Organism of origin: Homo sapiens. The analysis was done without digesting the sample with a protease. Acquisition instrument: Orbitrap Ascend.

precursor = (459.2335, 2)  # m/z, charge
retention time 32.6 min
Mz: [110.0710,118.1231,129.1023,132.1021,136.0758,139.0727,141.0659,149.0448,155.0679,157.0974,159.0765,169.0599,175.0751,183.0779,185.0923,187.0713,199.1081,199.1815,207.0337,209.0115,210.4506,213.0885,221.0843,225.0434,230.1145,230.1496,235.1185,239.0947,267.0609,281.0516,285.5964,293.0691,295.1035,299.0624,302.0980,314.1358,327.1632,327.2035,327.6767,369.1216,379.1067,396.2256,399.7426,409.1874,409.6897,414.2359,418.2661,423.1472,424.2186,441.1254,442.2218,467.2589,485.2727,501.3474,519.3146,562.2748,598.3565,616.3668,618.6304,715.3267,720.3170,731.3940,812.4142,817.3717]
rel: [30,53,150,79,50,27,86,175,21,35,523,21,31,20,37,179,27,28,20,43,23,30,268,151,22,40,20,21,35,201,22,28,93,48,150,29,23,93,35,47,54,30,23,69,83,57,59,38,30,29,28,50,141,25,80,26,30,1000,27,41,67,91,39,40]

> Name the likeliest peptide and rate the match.
DADPTKSAL (99%)

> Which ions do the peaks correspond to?
616.3668 (y6), 159.0765 (a2), 187.0713 (b2), 302.0980 (b3), 485.2727 (int PTKSA), 327.2035 (int PTK), 731.3940 (y7), 519.3146 (y5), 132.1021 (y1), 418.2661 (y4), 414.2359 (int PTKS), 715.3267 (b7), 230.1496 (int TK), 185.0923 (int DP-CO), 213.0885 (int DP), 598.3565 (y6-H2O), 314.1358 (int DPT), 199.1081 (int PT), 169.0599 (b2-H2O)

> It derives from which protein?
Bromodomain adjacent to zinc finger domain protein 1A (BAZ1A, Q9NRL2), residues 512 to 520.

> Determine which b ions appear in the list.
b2, b3 and b7.

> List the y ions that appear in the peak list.
y1, y4, y5, y6 and y7.